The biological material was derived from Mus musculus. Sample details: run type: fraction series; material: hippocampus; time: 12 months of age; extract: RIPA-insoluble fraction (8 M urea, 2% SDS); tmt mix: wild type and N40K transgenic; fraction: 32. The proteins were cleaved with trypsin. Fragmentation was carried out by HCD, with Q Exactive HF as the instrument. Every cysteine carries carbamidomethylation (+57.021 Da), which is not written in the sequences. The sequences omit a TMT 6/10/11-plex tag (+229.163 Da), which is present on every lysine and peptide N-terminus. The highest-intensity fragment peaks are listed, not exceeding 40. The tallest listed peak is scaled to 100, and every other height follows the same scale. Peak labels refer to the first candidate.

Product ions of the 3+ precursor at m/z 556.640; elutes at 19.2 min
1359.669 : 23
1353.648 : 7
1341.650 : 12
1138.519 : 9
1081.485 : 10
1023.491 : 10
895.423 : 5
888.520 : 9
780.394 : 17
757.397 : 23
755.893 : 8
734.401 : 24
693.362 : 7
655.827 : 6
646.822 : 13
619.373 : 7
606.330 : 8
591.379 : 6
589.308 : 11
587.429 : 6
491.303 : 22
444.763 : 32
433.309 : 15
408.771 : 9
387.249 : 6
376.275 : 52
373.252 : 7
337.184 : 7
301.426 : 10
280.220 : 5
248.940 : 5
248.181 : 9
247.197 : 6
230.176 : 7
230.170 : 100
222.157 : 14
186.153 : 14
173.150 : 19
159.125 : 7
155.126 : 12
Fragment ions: 376.275 (y1 +K); 491.303 (y2 +D); 606.330 (y3 +D); 693.362 (y4 +S); 780.394 (y5 +S); 895.423 (y6 +D); 1081.485 (y8 +GE); 587.429 (b1 +K); 387.249 (b3 2+ +GE); 888.520 (b4 +D); 444.763 (b4 2+); 589.308 (b7 2+ +SSD); 646.822 (b8 2+ +D); 230.170 (tag ion)
Best candidate: KGEDSSDDK
Conf.: 99%
Mods: only the fixed ones | Formula: C61[13C]12H121N14[15N]3O26 | Calculated mass: 1666.8982 Da | Bond coverage: 7 of 8 | Precursor neutral mass: 1666.898 Da